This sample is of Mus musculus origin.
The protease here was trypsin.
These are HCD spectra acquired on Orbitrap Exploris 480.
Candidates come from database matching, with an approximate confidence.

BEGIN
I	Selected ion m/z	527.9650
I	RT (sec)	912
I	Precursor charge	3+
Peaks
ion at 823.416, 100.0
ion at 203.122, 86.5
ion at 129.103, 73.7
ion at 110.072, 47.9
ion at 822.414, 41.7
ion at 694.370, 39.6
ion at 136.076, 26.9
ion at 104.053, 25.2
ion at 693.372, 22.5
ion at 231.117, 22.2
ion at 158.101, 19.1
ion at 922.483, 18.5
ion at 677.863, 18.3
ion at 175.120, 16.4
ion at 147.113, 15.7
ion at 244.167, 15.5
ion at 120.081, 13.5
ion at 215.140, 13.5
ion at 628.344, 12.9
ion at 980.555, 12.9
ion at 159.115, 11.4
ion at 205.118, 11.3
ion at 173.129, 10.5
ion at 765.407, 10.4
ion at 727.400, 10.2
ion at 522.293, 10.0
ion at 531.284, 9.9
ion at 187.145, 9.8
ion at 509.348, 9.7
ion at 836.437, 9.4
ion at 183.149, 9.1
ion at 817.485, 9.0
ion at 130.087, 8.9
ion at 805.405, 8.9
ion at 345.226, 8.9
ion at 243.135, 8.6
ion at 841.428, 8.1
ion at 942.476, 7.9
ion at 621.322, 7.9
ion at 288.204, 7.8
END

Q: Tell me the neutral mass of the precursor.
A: Take the m/z, subtract 1.00728, multiply what remains by 3, and you get 1580.873 Da.

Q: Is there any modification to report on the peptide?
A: Yes. Modification entry: deamidation on Q4.

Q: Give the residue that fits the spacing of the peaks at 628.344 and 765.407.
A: Here the gap is 137.063, a match for histidine (H) with its residue mass of 137.059.

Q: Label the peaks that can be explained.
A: 147.113 y1 +K; 628.344 y6; 765.407 y7 +H; 836.437 y8 +A; 621.322 y11(2+) +Q[Deamidated]YL; 677.863 y12(2+) +I; 727.400 y13(2+) +V; 817.485 b7; 129.103 y1-H2O; 130.087 y1-NH3; 522.293 precursor-NH3(3+); 110.072 imm. H; 136.076 imm. Y

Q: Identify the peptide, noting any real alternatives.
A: KVIQ[Deamidated]YLAHVASSHK
Confidence: fairly high, 95%
Could also be: none

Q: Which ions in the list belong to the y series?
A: y1, y6, y7, y8, y11, y12 and y13.

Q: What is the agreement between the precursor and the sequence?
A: +3.6 ppm, based on a calculated m/z of 527.9631.

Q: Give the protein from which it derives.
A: Myosin-10 (Myh10, Q61879), residues 190 to 203; number of other genes with the same peptide: 1.